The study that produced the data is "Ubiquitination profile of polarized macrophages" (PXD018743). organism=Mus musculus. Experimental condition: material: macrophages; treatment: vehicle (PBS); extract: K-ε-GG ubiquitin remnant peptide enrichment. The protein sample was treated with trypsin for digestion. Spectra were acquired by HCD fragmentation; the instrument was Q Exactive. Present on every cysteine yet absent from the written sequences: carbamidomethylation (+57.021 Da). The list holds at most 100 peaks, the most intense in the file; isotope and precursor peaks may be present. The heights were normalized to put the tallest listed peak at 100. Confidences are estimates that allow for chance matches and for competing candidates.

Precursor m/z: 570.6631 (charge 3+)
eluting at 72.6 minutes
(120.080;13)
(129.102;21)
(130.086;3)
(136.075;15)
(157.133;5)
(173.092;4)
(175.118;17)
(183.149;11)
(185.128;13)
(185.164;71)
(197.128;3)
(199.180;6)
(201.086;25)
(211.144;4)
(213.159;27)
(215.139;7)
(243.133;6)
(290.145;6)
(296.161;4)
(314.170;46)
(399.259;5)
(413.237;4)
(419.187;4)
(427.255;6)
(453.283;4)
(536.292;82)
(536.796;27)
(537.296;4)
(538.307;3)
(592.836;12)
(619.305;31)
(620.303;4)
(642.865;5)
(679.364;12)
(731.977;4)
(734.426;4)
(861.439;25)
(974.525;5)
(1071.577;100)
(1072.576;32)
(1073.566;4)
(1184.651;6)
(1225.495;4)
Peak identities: 175.118 -> y1 +R, 290.145 -> y2 +D, 419.187 -> y3 +E, 619.305 -> y5 +SL, 861.439 -> y6 +K(+114.04), 974.525 -> y7 +L, 1071.577 -> y8 +P, 536.292 -> y8 2+, 1184.651 -> y9 +L, 592.836 -> y9 2+, 213.159 -> b2 +VL, 413.237 -> b4 +EA, 185.164 -> a2, 157.133 -> int. AL-CO, 173.092 -> int. EA-CO, 183.149 -> int. LP-CO, 185.128 -> int. AL, 201.086 -> int. EA, 211.144 -> int. LP, 215.139 -> int. LE-CO, 243.133 -> int. LE, 296.161 -> int. LEA-H2O, 314.170 -> int. LEA, 427.255 -> int. LEAL, 453.283 -> int. PLK(+114.04), 536.796 -> y8 2+ M+1, 537.296 -> y8 2+ M+2, 620.303 -> y5 M+1, 1072.576 -> y8 M+1
Likeliest peptide: VLEALLPLK(+114.04)SLEDR
Certainty: very strong, 99%
PTMs: a diglycine remnant of ubiquitin on K9 | Calculated mass: 1708.9723 Da | Mass error: -2.8 ppm | Explained intensity: 85% | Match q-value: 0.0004 | Source protein: Fatty acid synthase (Fasn, P19096) | Position in protein: 2376-2389 | Observed mass: 1708.967 Da